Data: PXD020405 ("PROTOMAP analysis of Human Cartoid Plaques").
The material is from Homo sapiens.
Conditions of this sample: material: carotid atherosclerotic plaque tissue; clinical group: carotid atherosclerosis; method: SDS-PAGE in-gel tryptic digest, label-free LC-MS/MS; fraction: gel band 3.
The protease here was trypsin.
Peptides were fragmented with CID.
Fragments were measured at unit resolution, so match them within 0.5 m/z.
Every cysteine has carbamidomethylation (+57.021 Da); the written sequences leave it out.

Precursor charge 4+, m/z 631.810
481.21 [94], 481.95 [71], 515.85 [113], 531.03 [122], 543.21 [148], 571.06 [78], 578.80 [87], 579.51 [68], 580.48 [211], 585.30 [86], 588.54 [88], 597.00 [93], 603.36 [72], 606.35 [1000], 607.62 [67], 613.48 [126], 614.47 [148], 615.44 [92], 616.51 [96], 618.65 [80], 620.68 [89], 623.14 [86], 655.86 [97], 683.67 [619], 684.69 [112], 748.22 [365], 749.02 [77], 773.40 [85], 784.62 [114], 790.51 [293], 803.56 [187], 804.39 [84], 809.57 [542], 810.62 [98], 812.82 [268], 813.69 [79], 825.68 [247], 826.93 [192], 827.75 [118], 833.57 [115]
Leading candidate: VGDRN[Deamidated]TEQEEGGEAVHEVEVVIK
Confidence: 30%
Precursor neutral mass: 2523.211 Da
Explained peaks: 683.67 = y13²⁺ | 748.22 = y14²⁺ | 580.48 = b10²⁺ | 543.21 = b5 | 515.85 = b9²⁺ | 773.40 = b7